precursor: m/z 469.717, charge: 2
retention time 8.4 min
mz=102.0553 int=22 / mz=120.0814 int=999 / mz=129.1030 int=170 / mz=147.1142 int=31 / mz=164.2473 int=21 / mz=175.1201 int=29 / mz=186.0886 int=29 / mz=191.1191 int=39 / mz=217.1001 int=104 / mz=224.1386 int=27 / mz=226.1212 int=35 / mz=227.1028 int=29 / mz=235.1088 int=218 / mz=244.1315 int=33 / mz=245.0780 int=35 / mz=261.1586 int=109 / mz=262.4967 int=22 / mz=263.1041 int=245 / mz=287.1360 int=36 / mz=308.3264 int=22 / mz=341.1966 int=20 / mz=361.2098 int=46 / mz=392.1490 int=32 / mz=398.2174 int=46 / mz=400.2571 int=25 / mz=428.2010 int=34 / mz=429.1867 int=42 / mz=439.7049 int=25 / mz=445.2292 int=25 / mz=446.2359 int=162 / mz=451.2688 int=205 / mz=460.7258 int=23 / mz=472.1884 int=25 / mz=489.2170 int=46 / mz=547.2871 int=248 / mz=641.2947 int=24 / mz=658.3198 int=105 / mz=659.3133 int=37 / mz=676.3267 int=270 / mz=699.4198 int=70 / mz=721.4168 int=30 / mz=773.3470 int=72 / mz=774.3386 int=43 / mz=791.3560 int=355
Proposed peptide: FDETGQNK
Confidence in the match: 0.99
Runners-up: n/a
Calculated mass: 937.4141 Da; Matched intensity: 76%; Cleavages seen: 6 of 7; Precursor neutral mass: 937.419 Da
Fragment matches: 102.0553 = immonium E, 120.0814 = immonium F, 129.1030 = y1-H2O, 147.1142 = y1, 186.0886 = internal GQ, 235.1088 = a2, 244.1315 = y2-NH3, 245.0780 = internal DE, 261.1586 = y2, 263.1041 = b2, 287.1360 = internal TGQ, 392.1490 = b3, 446.2359 = y4, 547.2871 = y5, 658.3198 = y6-H2O, 659.3133 = y6-NH3, 676.3267 = y6, 773.3470 = y7-H2O, 774.3386 = y7-NH3, 791.3560 = y7

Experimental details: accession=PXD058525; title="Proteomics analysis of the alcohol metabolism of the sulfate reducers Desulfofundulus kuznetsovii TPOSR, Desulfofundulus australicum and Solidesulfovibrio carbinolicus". The sample: material: cells; genotype: wild type; treatment: electron donor: methanol; dose: 20 mM; medium: sulfate basal medium with cobalt and vitamin B12; time: mid-exponential phase. Digestion of the proteins employed trypsin. Instrument used: Orbitrap Exploris 480. Fragmentation used: HCD.